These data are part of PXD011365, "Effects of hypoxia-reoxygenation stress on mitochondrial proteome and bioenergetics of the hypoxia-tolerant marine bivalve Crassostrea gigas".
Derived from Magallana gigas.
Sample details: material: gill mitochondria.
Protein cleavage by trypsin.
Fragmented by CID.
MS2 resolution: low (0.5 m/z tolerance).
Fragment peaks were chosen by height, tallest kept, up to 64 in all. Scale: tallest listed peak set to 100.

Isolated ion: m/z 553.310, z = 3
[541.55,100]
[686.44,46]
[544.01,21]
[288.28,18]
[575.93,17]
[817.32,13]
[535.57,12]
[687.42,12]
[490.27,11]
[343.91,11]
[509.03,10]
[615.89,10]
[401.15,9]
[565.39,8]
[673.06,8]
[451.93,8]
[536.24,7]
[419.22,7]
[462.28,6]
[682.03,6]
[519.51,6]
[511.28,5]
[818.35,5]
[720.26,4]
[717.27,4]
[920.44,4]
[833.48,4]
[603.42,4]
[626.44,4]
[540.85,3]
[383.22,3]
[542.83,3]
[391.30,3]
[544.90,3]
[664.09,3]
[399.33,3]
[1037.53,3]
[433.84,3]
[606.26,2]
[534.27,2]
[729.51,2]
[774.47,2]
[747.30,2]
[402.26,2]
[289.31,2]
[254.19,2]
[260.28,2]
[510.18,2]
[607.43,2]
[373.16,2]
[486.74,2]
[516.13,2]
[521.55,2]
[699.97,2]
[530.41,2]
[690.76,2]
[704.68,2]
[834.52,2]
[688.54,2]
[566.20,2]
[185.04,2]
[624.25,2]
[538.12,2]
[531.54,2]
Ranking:
1. EALNTLNKGNLTELK: firm, 99%
PTMs: none
Monoisotopic mass: 1656.9046 Da
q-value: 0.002
Measured neutral mass: 1656.908 Da
Residues the ladder does not order: E1-A2, T12-E13, L14-K15
Explained peaks:
260.28 → y_2+
451.93 → y_8++
490.27 → y_4+
509.03 → y_9++
511.28 → b_5-H2O+
565.39 → y_10++
575.93 → b_11-H2O++
603.42 → y_5+
615.89 → y_11++
673.06 → y_12++
717.27 → y_6+
729.51 → y_13++
774.47 → y_7+
1037.53 → b_10-H2O+